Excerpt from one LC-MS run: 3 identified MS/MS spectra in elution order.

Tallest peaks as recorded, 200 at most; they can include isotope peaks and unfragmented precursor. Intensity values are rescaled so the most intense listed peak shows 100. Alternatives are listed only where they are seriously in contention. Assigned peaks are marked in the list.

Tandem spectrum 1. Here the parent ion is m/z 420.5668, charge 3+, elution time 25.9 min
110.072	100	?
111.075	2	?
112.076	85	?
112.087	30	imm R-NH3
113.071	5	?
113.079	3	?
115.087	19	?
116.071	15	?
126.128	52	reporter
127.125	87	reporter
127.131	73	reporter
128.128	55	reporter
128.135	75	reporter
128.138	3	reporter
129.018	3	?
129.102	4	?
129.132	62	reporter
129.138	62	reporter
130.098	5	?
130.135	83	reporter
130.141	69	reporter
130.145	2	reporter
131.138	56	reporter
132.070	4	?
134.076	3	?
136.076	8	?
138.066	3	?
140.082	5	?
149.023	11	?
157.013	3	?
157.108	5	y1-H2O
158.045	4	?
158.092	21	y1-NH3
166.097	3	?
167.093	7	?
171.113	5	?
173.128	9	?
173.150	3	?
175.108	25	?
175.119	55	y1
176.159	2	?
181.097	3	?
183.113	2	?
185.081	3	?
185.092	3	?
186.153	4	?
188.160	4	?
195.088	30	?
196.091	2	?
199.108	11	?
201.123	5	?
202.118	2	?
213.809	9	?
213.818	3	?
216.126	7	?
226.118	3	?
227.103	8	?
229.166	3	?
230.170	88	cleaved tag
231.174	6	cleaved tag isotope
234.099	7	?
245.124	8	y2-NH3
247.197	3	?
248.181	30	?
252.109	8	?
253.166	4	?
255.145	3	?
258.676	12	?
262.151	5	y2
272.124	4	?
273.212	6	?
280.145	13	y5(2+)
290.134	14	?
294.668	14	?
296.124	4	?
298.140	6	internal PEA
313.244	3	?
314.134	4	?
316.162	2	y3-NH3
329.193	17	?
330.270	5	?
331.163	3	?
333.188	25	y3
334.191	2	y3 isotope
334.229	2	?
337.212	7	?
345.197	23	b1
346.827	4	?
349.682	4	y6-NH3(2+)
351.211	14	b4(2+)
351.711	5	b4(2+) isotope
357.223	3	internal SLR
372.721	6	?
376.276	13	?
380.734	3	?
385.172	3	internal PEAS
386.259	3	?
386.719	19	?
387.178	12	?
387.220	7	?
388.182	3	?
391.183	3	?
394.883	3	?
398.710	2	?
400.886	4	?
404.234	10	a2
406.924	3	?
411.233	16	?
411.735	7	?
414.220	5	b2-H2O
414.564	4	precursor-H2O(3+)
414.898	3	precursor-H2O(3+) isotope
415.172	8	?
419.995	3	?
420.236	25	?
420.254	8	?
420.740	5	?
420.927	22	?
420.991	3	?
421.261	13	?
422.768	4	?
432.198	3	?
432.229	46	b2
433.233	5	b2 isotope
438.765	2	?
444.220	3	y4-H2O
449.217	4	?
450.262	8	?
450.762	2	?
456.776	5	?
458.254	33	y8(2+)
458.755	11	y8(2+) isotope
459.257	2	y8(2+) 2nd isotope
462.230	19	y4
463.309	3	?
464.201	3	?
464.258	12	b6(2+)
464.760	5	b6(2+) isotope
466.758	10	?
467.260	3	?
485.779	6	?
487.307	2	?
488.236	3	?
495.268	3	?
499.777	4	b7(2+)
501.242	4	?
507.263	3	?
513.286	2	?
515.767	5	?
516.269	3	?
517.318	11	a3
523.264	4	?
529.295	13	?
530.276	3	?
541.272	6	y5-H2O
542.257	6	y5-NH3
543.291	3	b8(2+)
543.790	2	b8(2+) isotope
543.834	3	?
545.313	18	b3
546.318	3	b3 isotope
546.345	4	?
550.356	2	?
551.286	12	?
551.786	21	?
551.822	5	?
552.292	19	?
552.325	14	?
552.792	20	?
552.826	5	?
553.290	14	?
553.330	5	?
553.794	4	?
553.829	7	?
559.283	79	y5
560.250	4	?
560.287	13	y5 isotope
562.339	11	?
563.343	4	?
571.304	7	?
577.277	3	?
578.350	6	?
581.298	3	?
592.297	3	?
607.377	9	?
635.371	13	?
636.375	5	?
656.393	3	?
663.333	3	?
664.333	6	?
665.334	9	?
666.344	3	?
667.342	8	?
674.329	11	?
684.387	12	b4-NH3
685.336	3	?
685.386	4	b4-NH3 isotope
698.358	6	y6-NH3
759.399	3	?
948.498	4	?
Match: (tmt)-DSLRPEASR (99%)
Error: -3.7 ppm; Order taken from the database: none

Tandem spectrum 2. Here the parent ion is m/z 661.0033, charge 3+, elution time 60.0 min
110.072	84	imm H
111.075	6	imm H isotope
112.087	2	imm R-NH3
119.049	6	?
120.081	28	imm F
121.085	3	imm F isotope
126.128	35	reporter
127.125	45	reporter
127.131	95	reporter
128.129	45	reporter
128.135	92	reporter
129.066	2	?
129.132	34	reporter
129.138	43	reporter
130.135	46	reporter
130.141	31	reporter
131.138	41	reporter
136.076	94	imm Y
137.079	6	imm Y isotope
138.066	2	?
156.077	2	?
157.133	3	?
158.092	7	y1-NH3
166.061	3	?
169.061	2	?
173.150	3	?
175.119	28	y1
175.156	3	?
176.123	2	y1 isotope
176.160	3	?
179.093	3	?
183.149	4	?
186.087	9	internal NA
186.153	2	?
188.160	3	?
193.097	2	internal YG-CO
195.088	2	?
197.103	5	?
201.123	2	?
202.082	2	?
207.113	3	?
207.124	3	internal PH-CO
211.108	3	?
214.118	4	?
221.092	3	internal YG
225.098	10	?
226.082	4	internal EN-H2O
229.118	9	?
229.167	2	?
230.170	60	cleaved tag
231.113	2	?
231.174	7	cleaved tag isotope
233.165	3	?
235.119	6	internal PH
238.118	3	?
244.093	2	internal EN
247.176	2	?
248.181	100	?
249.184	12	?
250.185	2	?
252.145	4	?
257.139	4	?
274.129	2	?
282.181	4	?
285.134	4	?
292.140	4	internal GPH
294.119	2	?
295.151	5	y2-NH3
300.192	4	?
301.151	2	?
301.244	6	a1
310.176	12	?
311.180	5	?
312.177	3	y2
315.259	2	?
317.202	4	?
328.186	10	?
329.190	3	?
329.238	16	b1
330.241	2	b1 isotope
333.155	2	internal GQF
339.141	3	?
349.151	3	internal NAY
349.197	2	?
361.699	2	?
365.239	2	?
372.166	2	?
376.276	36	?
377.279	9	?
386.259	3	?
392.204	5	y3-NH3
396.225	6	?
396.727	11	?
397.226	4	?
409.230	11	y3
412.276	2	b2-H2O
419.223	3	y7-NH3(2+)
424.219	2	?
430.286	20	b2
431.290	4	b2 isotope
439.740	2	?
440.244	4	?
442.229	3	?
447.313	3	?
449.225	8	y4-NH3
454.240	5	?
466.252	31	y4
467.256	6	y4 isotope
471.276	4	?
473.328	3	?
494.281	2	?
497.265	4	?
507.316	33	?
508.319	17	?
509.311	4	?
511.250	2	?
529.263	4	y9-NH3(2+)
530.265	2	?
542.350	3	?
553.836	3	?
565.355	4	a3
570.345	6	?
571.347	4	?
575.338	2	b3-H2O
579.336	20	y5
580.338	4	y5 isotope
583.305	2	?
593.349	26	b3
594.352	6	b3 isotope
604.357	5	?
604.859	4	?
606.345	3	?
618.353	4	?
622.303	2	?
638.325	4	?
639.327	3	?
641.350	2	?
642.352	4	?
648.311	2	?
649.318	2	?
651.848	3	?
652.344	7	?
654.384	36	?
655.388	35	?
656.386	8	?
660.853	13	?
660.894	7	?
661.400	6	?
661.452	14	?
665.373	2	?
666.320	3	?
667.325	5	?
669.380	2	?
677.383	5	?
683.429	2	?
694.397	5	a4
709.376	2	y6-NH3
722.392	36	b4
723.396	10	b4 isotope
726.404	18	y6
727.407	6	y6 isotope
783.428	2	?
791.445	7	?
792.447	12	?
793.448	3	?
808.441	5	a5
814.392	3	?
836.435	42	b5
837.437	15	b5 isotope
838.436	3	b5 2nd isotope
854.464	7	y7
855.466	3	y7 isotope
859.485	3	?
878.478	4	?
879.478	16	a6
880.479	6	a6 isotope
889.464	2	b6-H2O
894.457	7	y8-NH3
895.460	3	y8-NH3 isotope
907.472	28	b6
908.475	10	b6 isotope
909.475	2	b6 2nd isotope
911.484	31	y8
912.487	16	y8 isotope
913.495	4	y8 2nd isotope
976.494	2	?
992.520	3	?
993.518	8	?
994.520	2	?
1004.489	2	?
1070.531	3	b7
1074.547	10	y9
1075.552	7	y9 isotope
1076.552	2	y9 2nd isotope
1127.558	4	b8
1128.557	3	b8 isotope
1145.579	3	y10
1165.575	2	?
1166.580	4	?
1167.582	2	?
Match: (tmt)-VTYENAYGQFIGPHR (99%)
Error: -8.9 ppm; Order taken from the database: none

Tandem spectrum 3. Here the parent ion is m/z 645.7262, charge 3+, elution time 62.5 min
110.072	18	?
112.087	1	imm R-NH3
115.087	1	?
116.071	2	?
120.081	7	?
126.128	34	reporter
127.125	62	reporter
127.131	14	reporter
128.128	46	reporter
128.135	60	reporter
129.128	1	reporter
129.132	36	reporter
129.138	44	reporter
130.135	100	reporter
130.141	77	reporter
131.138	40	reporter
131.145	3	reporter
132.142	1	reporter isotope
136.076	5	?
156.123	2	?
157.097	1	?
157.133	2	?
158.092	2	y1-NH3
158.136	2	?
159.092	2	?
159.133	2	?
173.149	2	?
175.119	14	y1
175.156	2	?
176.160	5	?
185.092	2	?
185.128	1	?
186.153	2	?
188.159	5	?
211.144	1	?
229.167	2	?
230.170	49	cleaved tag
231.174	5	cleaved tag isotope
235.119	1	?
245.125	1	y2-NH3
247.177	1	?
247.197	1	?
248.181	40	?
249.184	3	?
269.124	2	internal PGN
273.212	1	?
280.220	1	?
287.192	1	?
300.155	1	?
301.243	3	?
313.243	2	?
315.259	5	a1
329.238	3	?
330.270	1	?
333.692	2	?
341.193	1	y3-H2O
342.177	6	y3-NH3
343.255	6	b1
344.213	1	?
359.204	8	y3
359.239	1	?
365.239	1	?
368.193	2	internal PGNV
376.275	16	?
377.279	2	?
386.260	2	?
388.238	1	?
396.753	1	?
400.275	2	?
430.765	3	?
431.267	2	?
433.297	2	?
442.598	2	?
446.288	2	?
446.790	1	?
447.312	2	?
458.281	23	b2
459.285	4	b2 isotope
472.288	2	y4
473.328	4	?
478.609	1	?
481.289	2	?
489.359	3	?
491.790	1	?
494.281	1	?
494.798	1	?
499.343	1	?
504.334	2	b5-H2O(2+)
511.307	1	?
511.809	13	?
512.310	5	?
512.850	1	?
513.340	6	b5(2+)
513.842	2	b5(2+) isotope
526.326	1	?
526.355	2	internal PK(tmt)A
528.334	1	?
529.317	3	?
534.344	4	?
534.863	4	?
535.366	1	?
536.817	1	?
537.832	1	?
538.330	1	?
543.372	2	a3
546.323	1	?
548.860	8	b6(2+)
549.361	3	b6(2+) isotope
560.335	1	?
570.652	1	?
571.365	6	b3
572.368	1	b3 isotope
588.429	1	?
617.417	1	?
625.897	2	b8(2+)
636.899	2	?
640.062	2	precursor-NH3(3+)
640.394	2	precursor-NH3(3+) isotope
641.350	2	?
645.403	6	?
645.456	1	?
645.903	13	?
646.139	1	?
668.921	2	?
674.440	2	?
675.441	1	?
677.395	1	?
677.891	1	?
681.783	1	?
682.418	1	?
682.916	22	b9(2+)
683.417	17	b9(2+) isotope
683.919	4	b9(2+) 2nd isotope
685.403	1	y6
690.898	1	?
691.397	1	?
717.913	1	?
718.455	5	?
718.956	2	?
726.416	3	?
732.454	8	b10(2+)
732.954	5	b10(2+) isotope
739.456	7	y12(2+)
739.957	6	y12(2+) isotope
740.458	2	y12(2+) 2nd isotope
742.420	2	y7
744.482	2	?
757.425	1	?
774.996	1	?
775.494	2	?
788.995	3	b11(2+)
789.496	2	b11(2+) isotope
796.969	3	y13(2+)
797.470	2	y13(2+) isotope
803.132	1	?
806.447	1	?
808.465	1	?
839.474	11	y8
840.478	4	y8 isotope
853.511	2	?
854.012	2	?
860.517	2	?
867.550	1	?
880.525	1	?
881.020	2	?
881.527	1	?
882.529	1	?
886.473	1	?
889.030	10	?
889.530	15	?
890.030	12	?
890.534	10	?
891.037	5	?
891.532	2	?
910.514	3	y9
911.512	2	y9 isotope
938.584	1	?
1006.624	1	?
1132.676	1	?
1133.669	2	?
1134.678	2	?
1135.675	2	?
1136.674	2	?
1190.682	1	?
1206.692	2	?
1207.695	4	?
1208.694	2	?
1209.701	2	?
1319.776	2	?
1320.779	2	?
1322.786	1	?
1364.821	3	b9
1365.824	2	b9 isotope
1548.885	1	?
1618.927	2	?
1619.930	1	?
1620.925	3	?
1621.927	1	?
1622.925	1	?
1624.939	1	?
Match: (tmt)-LDIPK(tmt)APGNVIPSR (99%)
Error: -7.8 ppm; Order taken from the database: P4-K5, P12-S13

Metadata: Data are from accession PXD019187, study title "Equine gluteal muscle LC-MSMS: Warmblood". Species of origin: Equus caballus. The study asks which molecular changes drive myofibrillar myopathy (MFM) in Warmblood horses. Gluteus medius biopsies from 5 MFM and 4 control Warmblood horses were profiled by TMT10 quantitative proteomics alongside a separate mRNA-seq dataset. Sample conditions: strain: Warmblood; material: gluteus medius muscle; mixed groups: myofibrillar myopathy and control horses in one TMT10 set; extract: RIPA buffer protein extract, tryptic peptides. Proteolysis was carried out with trypsin. Data acquired on Q Exactive HF.